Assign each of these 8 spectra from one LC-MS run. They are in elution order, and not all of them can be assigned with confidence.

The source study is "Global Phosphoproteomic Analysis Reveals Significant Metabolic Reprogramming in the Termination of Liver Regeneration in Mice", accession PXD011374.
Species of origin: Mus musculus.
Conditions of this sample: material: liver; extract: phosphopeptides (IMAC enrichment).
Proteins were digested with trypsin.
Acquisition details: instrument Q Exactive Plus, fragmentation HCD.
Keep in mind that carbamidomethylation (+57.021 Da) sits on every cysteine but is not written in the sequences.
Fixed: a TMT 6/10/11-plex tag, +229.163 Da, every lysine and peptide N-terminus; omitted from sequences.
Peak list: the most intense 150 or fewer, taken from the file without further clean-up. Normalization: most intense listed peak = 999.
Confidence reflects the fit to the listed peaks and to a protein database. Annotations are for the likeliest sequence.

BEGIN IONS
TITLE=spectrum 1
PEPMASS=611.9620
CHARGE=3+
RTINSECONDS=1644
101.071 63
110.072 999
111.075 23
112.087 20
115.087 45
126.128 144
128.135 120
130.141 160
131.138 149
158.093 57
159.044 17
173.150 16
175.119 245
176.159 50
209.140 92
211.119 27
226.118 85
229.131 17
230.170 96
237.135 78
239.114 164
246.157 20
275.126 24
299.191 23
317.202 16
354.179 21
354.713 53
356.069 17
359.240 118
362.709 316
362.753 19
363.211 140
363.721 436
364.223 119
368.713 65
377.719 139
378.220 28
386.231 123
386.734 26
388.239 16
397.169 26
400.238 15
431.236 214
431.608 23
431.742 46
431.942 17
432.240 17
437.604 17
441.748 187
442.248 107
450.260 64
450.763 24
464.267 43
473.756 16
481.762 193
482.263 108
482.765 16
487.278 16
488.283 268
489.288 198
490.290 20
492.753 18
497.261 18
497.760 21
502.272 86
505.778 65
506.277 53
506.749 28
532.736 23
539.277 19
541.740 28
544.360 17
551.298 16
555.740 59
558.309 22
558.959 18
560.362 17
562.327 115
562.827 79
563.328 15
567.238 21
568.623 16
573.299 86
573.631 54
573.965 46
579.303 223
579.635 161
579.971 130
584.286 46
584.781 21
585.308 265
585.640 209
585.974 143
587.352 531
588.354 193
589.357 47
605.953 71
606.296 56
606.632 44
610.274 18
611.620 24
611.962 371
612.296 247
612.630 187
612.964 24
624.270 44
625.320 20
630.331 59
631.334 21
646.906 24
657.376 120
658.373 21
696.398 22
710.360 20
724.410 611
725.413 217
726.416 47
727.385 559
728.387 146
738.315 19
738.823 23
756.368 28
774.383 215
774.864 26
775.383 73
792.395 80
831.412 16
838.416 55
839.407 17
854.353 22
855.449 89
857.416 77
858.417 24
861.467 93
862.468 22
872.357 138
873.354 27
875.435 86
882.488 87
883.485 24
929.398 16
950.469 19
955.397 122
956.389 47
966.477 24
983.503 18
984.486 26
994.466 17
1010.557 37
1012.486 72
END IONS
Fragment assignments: y_1 +R at 175.119, y_2 +A at 246.157, y_3 +L at 359.240, y_4 +E at 488.283, y_5 +V at 587.352, y_6 +H at 724.410, y_6^2 at 362.709, y_7 +H at 861.467, y_7^2 at 431.236, y_8^2 +T at 481.762, y_9^2 +D at 539.277, y_11^2 +AT at 625.320, b_1 +S(ph) at 397.169, b_6 at 872.357, b_8^2 +TH at 555.740, b_9^2 +H at 624.270, b_11^2 +VE at 738.315, y_1-NH3 at 158.093, y_2-NH3 at 229.131, y_13-H2O^2 at 710.360, b_2-H3PO4 at 400.238, b_3-H3PO4 at 487.278, b_3-H2O at 567.238, b_4-H3PO4 at 558.309, b_6-H3PO4 at 774.383, b_6-H2O at 854.353, b_7-H3PO4 at 875.435, b_7-H2O at 955.397, b_8-H3PO4 at 1012.486, b_8-H3PO4^2 at 506.749, parent-H3PO4^3 at 579.303, parent-H2O^3 at 605.953, parent-NH3^3 at 606.296, parent^3 at 611.962, internal HV-CO at 209.140, internal TH-CO at 211.119, internal HV at 237.135, internal TH at 239.114, internal HH at 275.126, immonium H at 110.072, immonium R-NH3 at 112.087, cleaved tag at 230.170, reporter ion at 126.128, reporter ion at 128.135, reporter ion at 130.141, reporter ion at 131.138, immonium H isotope at 111.075, y_6^2 isotope at 363.211, y_7^2 isotope at 431.742, y_7^2 2nd isotope at 432.240, y_8^2 isotope at 482.263, y_8^2 2nd isotope at 482.765, parent-H3PO4^3 isotope at 579.635, parent-H3PO4^3 2nd isotope at 579.971, y_5 isotope at 588.354, y_5 2nd isotope at 589.357, parent-NH3^3 isotope at 606.632, parent^3 isotope at 612.296, parent^3 2nd isotope at 612.630, parent^3 3rd isotope at 612.964, y_6 isotope at 725.413, y_6 2nd isotope at 726.416, b_11^2 isotope at 738.823, b_6-H3PO4 isotope at 775.383, y_7 isotope at 862.468, b_6 isotope at 873.354
Best candidate: S(ph)TSATDTHHVELAR (prob. 0.90)

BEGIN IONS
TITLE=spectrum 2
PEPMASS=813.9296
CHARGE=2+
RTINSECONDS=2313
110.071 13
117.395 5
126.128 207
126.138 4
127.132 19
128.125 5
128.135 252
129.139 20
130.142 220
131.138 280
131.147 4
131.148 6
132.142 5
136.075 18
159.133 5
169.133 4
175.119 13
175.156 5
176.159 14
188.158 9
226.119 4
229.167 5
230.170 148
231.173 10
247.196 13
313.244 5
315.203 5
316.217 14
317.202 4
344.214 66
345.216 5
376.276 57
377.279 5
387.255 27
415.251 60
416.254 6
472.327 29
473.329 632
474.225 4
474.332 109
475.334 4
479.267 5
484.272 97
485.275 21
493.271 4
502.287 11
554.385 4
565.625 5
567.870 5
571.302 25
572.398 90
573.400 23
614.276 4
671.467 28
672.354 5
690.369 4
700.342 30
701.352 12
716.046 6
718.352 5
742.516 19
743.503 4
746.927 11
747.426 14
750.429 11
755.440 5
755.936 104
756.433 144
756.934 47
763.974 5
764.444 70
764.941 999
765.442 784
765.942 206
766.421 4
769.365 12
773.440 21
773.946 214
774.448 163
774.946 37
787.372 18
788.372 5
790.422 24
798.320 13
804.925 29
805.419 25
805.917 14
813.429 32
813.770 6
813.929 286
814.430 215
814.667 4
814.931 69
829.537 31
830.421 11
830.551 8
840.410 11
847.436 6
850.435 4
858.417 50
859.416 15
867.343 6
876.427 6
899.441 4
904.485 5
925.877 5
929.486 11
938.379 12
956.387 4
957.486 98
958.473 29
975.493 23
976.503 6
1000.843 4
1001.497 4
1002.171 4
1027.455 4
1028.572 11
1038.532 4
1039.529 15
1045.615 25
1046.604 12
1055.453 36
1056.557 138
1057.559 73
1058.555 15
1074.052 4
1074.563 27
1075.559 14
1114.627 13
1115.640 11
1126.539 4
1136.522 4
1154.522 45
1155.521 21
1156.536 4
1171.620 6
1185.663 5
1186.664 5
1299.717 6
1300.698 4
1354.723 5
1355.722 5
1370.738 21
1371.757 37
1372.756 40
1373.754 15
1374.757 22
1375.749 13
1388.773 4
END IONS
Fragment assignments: y_1 +K at 376.276, y_2 +P at 473.329, y_3 +V at 572.398, y_4 +V at 671.467, y_6 +SA at 829.537, y_8 +SE at 1045.615, b_1 +N at 344.214, b_2 +A at 415.251, b_5 +S(ph)SE at 798.320, b_7 +SA at 956.387, b_8 +V at 1055.453, b_9 +V at 1154.522, y_3-H2O at 554.385, y_9-H3PO4 at 1114.627, y_10-H3PO4 at 1185.663, b_3-H3PO4 at 484.272, b_4-H3PO4 at 571.302, b_5-H3PO4 at 700.342, b_6-H3PO4 at 787.372, b_6-H2O at 867.343, b_7-H3PO4 at 858.417, b_7-H2O at 938.379, b_8-H3PO4 at 957.486, b_9-H3PO4 at 1056.557, b_9-H2O at 1136.522, a_1 at 316.217, a_2 at 387.255, a_9 at 1126.539, parent-H3PO4^2 at 764.941, parent-H2O^2 at 804.925, parent^2 at 813.929, cleaved tag at 230.170, reporter ion at 126.128, reporter ion at 127.132, reporter ion at 128.125, reporter ion at 128.135, reporter ion at 129.139, reporter ion at 130.142, reporter ion at 131.138, reporter ion at 131.147, reporter ion at 131.148, reporter ion isotope at 132.142, cleaved tag isotope at 231.173, b_1 isotope at 345.216, y_1 isotope at 377.279, b_2 isotope at 416.254, y_2 isotope at 474.332, y_2 2nd isotope at 475.334, b_3-H3PO4 isotope at 485.275, y_3 isotope at 573.400, parent-H3PO4^2 isotope at 765.442, parent-H3PO4^2 2nd isotope at 765.942, b_6-H3PO4 isotope at 788.372, parent-H2O^2 isotope at 805.419, parent-H2O^2 2nd isotope at 805.917, parent^2 isotope at 814.430, parent^2 2nd isotope at 814.931, b_7-H3PO4 isotope at 859.416, b_9-H3PO4 isotope at 1057.559, b_9-H3PO4 2nd isotope at 1058.555, y_9-H3PO4 isotope at 1115.640, b_9 isotope at 1155.521, y_10-H3PO4 isotope at 1186.664
Best candidate: NAS(ph)SESAVVPK (prob. 0.85); NASS(ph)ESAVVPK (prob. 0.10)
Same sequence; the site is what is uncertain.

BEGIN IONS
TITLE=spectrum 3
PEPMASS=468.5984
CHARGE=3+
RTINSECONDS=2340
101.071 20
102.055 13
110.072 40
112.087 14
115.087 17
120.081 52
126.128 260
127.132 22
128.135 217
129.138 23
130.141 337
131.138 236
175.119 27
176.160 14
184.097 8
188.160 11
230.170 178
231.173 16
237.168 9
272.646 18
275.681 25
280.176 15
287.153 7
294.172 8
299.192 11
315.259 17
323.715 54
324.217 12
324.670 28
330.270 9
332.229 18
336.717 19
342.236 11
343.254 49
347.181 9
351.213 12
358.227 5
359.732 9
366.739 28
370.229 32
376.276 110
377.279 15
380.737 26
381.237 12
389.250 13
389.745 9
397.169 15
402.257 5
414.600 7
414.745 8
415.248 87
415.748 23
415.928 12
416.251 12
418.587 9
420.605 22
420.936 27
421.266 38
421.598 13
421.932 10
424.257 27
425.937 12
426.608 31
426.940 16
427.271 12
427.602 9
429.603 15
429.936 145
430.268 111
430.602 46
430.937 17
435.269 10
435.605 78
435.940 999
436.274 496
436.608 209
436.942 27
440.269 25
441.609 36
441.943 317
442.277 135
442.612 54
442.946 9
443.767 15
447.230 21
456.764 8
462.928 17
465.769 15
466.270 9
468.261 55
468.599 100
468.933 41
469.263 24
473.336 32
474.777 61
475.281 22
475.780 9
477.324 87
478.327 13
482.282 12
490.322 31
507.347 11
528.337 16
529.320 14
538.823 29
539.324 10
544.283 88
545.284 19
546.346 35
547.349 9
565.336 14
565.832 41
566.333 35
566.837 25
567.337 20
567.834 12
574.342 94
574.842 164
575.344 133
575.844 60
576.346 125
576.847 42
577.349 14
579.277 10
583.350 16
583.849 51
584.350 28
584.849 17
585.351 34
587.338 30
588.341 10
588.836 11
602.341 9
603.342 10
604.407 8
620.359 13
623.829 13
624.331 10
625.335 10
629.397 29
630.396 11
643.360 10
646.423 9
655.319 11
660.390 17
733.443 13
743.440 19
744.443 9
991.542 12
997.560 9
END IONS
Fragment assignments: y_1 +K at 376.276, y_2 +T at 477.324, b_1 +I at 343.254, b_2 +F at 490.322, b_3 +R at 646.423, b_3^2 at 323.715, b_4^2 +N at 380.737, y_3-H3PO4 at 546.346, y_4-H3PO4 at 660.390, y_6-H3PO4^2 at 482.282, b_3-NH3 at 629.397, b_4-NH3 at 743.440, b_5-H3PO4^2 at 415.248, b_6-H3PO4^2 at 465.769, a_1 at 315.259, parent-H3PO4^3 at 435.940, parent-NH3^3 at 462.928, parent^3 at 468.599, immonium R-NH3 at 112.087, immonium F at 120.081, cleaved tag at 230.170, reporter ion at 126.128, reporter ion at 127.132, reporter ion at 128.135, reporter ion at 129.138, reporter ion at 130.141, reporter ion at 131.138, cleaved tag isotope at 231.173, b_3^2 isotope at 324.217, y_1 isotope at 377.279, b_4^2 isotope at 381.237, b_5-H3PO4^2 isotope at 415.748, b_5-H3PO4^2 2nd isotope at 416.251, parent-H3PO4^3 isotope at 436.274, parent-H3PO4^3 2nd isotope at 436.608, parent-H3PO4^3 3rd isotope at 436.942, b_6-H3PO4^2 isotope at 466.270, parent^3 isotope at 468.933, parent^3 2nd isotope at 469.263, y_2 isotope at 478.327, y_3-H3PO4 isotope at 547.349, b_3-NH3 isotope at 630.396, b_4-NH3 isotope at 744.443
Best candidate: IFRNS(ph)TK (prob. 0.99)

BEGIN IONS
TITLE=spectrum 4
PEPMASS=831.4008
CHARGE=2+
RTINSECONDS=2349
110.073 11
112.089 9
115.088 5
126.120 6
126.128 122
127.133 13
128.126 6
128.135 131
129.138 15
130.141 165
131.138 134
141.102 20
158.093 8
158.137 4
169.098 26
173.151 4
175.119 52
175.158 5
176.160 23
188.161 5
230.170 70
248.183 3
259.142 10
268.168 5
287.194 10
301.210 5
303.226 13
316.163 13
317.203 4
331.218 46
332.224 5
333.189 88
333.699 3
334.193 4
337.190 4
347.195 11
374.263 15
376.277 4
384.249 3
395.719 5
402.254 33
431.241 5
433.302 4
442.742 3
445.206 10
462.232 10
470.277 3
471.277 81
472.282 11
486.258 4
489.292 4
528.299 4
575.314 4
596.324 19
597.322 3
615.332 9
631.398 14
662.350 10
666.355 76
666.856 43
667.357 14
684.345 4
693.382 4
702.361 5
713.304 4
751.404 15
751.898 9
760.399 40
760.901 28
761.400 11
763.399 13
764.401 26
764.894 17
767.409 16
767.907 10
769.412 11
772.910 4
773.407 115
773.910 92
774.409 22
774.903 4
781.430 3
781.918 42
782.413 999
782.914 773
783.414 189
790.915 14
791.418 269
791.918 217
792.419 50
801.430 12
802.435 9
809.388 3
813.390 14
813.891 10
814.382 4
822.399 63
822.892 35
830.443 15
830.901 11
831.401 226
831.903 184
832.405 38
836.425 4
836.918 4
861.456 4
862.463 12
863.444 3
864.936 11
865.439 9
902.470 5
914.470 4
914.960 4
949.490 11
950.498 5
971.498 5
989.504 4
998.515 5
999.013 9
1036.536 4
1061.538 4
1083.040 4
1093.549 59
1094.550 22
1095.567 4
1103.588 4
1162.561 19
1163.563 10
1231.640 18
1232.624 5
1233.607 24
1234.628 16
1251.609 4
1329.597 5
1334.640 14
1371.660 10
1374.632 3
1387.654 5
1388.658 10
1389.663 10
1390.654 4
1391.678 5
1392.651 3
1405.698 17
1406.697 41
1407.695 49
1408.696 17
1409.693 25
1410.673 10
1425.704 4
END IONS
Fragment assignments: y_1 +R at 175.119, y_3 +GT at 333.189, y_4 +E at 462.232, y_5 +L at 575.314, y_6 +S at 662.350, y_7 +T at 763.399, y_8 +V at 862.463, y_9 +S at 949.490, y_10 +S at 1036.536, y_11 +G at 1093.549, b_1 +T at 331.218, b_2 +A at 402.254, b_5 +S(ph)GS at 713.304, y_1-NH3 at 158.093, y_2-NH3 at 259.142, y_3-NH3 at 316.163, y_4-NH3 at 445.206, y_12-H3PO4 at 1162.561, y_13-H3PO4 at 1233.607, b_2-H2O at 384.249, b_3-H3PO4 at 471.277, b_4-H3PO4 at 528.299, b_5-H3PO4 at 615.332, b_6-H3PO4 at 702.361, b_7-H3PO4 at 801.430, b_8-H3PO4 at 902.470, b_9-H3PO4 at 989.504, b_11-H3PO4 at 1231.640, a_1 at 303.226, a_2 at 374.263, parent-H3PO4^2 at 782.413, parent-H2O^2 at 822.399, parent^2 at 831.401, cleaved tag at 230.170, reporter ion at 126.120, reporter ion at 126.128, reporter ion at 127.133, reporter ion at 128.126, reporter ion at 128.135, reporter ion at 129.138, reporter ion at 130.141, reporter ion at 131.138, b_1 isotope at 332.224, y_3 isotope at 334.193, b_3-H3PO4 isotope at 472.282, parent-H3PO4^2 isotope at 782.914, parent-H3PO4^2 2nd isotope at 783.414, b_7-H3PO4 isotope at 802.435, parent^2 isotope at 831.903, parent^2 2nd isotope at 832.405, y_9 isotope at 950.498, y_11 isotope at 1094.550, y_12-H3PO4 isotope at 1163.563
Best candidate: TAS(ph)GSSVTSLEGTR (prob. 0.98)

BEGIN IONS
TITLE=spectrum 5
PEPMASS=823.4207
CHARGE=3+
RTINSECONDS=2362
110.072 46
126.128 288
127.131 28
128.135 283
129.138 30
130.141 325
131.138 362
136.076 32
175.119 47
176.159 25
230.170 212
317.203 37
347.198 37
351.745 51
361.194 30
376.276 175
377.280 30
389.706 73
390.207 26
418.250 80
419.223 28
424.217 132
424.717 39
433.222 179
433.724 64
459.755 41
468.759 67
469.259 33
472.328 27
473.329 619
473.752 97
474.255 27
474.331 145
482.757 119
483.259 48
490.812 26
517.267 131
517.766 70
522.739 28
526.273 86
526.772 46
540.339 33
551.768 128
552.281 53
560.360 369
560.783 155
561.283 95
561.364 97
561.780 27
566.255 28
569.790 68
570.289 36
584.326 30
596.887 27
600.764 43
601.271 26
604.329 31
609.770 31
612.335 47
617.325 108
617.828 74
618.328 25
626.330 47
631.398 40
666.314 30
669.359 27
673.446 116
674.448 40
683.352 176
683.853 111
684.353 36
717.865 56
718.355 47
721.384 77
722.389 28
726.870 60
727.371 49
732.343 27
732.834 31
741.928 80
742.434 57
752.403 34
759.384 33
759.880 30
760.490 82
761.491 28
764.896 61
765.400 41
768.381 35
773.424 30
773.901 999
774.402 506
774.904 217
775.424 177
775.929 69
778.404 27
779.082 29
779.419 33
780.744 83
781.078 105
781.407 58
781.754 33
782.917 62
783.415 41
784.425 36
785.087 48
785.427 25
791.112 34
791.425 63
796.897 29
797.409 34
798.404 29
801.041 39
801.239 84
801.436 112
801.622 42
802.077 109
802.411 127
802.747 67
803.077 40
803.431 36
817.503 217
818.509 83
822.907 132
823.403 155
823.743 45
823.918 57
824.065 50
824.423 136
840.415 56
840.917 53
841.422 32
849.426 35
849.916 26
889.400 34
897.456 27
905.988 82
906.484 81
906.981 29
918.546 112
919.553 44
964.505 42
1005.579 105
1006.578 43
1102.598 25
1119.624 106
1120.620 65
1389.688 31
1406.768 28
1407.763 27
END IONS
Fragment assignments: y_1 +K at 376.276, y_2 +P at 473.329, y_3 +S at 560.360, y_4 +L at 673.446, y_6 +GS at 817.503, y_7 +T at 918.546, y_8 +S at 1005.579, y_9 +N at 1119.624, y_12 +SSL at 1406.768, b_1 +S at 317.203, b_2 +T at 418.250, b_12^2 at 732.343, y_9-NH3 at 1102.598, b_4-H3PO4 at 584.326, b_5-H3PO4 at 721.384, b_5-H3PO4^2 at 361.194, b_6-H3PO4 at 778.404, b_6-H3PO4^2 at 389.706, b_7-H3PO4^2 at 433.222, b_8-H3PO4 at 964.505, b_8-H3PO4^2 at 482.757, b_8-H2O^2 at 522.739, b_9-H3PO4^2 at 526.273, b_9-H2O^2 at 566.255, b_10-H3PO4^2 at 569.790, b_10-H2O^2 at 609.770, b_11-H3PO4^2 at 626.330, b_11-H2O^2 at 666.314, b_12-H3PO4^2 at 683.352, b_13-H3PO4^2 at 726.870, b_16-H3PO4^2 at 849.426, b_16-H2O^2 at 889.400, immonium H at 110.072, cleaved tag at 230.170, reporter ion at 126.128, reporter ion at 127.131, reporter ion at 128.135, reporter ion at 129.138, reporter ion at 130.141, reporter ion at 131.138, y_1 isotope at 377.280, b_6-H3PO4^2 isotope at 390.207, b_7-H3PO4^2 isotope at 433.724, y_2 isotope at 474.331, b_8-H3PO4^2 isotope at 483.259, b_9-H3PO4^2 isotope at 526.772, y_3 isotope at 561.364, b_10-H3PO4^2 isotope at 570.289, y_4 isotope at 674.448, b_12-H3PO4^2 isotope at 683.853, b_12-H3PO4^2 2nd isotope at 684.353, b_5-H3PO4 isotope at 722.389, b_13-H3PO4^2 isotope at 727.371, y_6 isotope at 818.509, y_7 isotope at 919.553, y_8 isotope at 1006.578, y_9 isotope at 1120.620, y_12 isotope at 1407.763
Best candidate: STPS(ph)HGSVSSLNSTGSLSPK (prob. 0.95)

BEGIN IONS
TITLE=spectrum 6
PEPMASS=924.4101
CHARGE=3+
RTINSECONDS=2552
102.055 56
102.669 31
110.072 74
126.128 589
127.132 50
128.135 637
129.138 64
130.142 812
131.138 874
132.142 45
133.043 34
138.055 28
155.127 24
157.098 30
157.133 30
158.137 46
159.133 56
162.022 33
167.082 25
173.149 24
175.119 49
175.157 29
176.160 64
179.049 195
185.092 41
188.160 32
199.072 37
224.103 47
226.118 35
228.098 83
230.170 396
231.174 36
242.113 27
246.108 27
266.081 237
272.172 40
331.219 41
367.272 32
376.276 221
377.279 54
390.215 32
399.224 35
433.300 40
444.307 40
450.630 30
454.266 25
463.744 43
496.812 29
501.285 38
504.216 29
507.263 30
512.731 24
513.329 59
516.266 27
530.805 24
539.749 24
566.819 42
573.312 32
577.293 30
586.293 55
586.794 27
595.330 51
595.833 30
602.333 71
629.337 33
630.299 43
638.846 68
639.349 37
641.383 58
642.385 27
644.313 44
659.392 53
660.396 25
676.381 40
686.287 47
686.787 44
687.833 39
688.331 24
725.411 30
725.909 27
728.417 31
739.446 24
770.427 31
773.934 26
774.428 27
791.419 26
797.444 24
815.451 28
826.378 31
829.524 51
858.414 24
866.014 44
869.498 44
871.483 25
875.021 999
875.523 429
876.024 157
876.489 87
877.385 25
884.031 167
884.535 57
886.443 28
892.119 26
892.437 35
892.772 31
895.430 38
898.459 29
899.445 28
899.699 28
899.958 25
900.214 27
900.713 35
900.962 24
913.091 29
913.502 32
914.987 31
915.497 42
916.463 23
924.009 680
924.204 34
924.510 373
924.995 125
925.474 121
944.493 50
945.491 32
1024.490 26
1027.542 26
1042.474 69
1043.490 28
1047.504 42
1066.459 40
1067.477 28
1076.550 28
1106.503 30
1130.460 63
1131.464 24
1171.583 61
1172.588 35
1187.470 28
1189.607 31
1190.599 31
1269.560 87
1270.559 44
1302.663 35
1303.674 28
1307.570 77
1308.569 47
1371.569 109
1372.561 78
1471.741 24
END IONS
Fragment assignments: y_1 +C at 179.049, y_2 +S at 266.081, y_10 at 1130.460, y_11 +G at 1187.470, y_13 +PS at 1371.569, y_13^2 at 686.287, b_1 +T at 331.219, b_2 +L at 444.307, b_4 +SQ at 659.392, b_7 +S(ph)SE at 1042.474, y_10-CH4SO at 1066.459, y_13-CH4SO at 1307.570, b_3-H2O at 513.329, b_4-H2O at 641.383, b_5-H3PO4 at 728.417, b_6-H3PO4 at 815.451, b_7-H3PO4 at 944.493, b_10-H3PO4 at 1189.607, b_10-H2O at 1269.560, b_11-H3PO4 at 1302.663, internal PSG-H2O at 224.103, internal SGT-H2O at 228.098, internal PSG at 242.113, internal SGT at 246.108, internal TLPS at 399.224, immonium E at 102.055, immonium H at 110.072, immonium C(cam) at 133.043, cleaved tag at 230.170, reporter ion at 126.128, reporter ion at 127.132, reporter ion at 128.135, reporter ion at 129.138, reporter ion at 130.142, reporter ion at 131.138, reporter ion isotope at 132.142, cleaved tag isotope at 231.174, b_4-H2O isotope at 642.385, b_4 isotope at 660.396, y_13^2 isotope at 686.787, b_7-H3PO4 isotope at 945.491, y_10 isotope at 1131.464, b_10-H2O isotope at 1270.559, b_11-H3PO4 isotope at 1303.674, y_13-CH4SO isotope at 1308.569, y_13 isotope at 1372.561
Best candidate: TLSQS(ph)SESGTLPSGPPGHTM(ox)EVSC (prob. 0.70); TLSQSS(ph)ESGTLPSGPPGHTM(ox)EVSC (prob. 0.20); TLS(ph)QSSESGTLPSGPPGHTM(ox)EVSC (prob. 0.05)
Same sequence; the site is what is uncertain.

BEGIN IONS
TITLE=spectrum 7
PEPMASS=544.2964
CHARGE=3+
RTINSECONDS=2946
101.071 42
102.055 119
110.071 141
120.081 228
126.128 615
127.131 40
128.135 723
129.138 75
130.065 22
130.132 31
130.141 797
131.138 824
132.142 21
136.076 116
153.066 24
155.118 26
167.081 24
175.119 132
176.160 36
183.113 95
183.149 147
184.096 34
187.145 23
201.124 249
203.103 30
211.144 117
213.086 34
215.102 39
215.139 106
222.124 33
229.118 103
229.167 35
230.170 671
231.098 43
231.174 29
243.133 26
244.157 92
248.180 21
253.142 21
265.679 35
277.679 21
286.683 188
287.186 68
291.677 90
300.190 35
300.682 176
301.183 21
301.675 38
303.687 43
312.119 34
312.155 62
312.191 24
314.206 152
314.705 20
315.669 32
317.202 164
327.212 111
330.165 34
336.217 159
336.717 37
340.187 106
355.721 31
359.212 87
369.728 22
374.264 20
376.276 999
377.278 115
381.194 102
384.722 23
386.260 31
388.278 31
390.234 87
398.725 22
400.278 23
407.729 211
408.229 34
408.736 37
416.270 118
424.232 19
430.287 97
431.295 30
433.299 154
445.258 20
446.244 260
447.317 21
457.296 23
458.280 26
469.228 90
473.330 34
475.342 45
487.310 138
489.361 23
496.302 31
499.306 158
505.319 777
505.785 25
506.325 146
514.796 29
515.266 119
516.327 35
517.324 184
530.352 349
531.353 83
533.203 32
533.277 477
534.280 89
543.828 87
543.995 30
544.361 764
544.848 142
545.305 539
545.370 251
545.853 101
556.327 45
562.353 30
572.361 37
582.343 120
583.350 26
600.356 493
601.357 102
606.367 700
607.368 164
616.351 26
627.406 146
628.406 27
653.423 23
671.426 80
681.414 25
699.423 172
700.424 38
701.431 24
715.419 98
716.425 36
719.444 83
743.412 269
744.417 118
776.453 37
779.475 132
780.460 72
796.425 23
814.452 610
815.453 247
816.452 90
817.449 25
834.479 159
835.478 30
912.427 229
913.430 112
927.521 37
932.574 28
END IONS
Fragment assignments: y_1 +K at 376.276, y_2 +E at 505.319, y_3 +T at 606.367, y_3^2 at 303.687, y_4 +L at 719.444, y_5 +D at 834.479, b_1 +S at 317.202, b_2 +I at 430.287, b_3 +S at 517.324, b_6 +T(ph)VD at 912.427, y_2-H2O at 487.310, y_2-H2O^2 at 244.157, b_3-H2O at 499.306, b_4-H3PO4 at 600.356, b_5-H3PO4 at 699.423, b_6-H3PO4 at 814.452, internal IS-H2O at 183.113, internal LT-CO at 187.145, internal IS at 201.124, internal TE-CO at 203.103, internal TE-H2O at 213.086, internal VD at 215.102, internal LT at 215.139, internal DL at 229.118, internal TE at 231.098, internal DLT-H2O at 312.155, internal DLT at 330.165, immonium E at 102.055, cleaved tag at 230.170, reporter ion at 126.128, reporter ion at 127.131, reporter ion at 128.135, reporter ion at 129.138, reporter ion at 130.132, reporter ion at 130.141, reporter ion at 131.138, reporter ion isotope at 132.142, cleaved tag isotope at 231.174, y_1 isotope at 377.278, y_2 isotope at 506.325, b_4-H3PO4 isotope at 601.357, y_3 isotope at 607.368, b_5-H3PO4 isotope at 700.424, b_5-H3PO4 2nd isotope at 701.431, b_6-H3PO4 isotope at 815.453, b_6-H3PO4 2nd isotope at 816.452, b_6-H3PO4 3rd isotope at 817.449, y_5 isotope at 835.478, b_6 isotope at 913.430
Best candidate: SIST(ph)VDLTEK (prob. 0.55); SIS(ph)TVDLTEK (prob. 0.45)
Same sequence; the site is what is uncertain.

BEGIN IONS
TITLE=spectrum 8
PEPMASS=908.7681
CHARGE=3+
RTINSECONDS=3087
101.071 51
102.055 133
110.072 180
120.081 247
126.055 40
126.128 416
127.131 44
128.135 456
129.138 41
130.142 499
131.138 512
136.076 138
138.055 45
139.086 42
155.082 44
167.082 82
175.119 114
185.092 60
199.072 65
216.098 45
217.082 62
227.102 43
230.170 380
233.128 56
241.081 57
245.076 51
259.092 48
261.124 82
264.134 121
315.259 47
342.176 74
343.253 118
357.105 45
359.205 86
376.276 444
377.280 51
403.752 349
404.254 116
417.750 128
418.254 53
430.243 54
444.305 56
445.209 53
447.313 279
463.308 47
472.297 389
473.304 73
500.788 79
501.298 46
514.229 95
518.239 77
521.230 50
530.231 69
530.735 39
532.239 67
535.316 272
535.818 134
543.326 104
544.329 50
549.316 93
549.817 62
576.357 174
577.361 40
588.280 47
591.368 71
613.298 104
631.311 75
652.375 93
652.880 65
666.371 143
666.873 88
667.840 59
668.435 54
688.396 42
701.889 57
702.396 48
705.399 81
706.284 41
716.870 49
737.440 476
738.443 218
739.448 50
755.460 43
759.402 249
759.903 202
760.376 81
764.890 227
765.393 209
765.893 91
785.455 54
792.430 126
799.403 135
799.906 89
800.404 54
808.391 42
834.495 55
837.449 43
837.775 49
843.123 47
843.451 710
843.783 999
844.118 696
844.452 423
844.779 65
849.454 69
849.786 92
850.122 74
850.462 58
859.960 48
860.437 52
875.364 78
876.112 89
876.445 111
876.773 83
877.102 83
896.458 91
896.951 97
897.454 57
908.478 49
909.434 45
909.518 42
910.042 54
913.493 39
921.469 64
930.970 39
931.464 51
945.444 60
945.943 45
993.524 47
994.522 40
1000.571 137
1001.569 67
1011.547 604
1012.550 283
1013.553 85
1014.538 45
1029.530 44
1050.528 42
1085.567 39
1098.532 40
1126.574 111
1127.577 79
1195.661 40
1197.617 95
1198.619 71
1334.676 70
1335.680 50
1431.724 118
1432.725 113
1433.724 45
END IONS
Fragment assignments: y_1 +R at 175.119, y_3 +PS at 359.205, y_4 +A at 430.243, y_5 +L at 543.326, y_7 +LE at 785.455, y_9 +PE at 1011.547, y_10 +D at 1126.574, y_11 +A at 1197.617, y_12 +H at 1334.676, y_12^2 at 667.840, y_13 +P at 1431.724, y_14^2 +P at 764.890, y_17^2 +PPS(ph) at 945.444, b_1 +L at 343.253, b_2 +E at 472.297, y_3-NH3 at 342.176, y_15-H3PO4^2 at 799.403, y_17-H3PO4^2 at 896.458, b_5-H3PO4 at 737.440, b_6-H3PO4 at 834.495, b_13-H3PO4^2 at 808.391, a_1 at 315.259, a_2 at 444.305, parent-H3PO4^3 at 876.112, internal PPHAD at 518.239, immonium E at 102.055, immonium H at 110.072, cleaved tag at 230.170, reporter ion at 126.128, reporter ion at 127.131, reporter ion at 128.135, reporter ion at 129.138, reporter ion at 130.142, reporter ion at 131.138, b_2 isotope at 473.304, y_5 isotope at 544.329, b_5-H3PO4 isotope at 738.443, b_5-H3PO4 2nd isotope at 739.448, y_14^2 isotope at 765.393, y_14^2 2nd isotope at 765.893, y_15-H3PO4^2 isotope at 799.906, y_15-H3PO4^2 2nd isotope at 800.404, parent-H3PO4^3 isotope at 876.445, parent-H3PO4^3 2nd isotope at 876.773, parent-H3PO4^3 3rd isotope at 877.102, y_17^2 isotope at 945.943, y_9 isotope at 1012.550, y_9 2nd isotope at 1013.553, y_10 isotope at 1127.577, y_11 isotope at 1198.619, y_12 isotope at 1335.680, y_13 isotope at 1432.725, y_13 2nd isotope at 1433.724
Best candidate: LEPVS(ph)PPS(ph)PPHADPELELAPSR (prob. 0.99)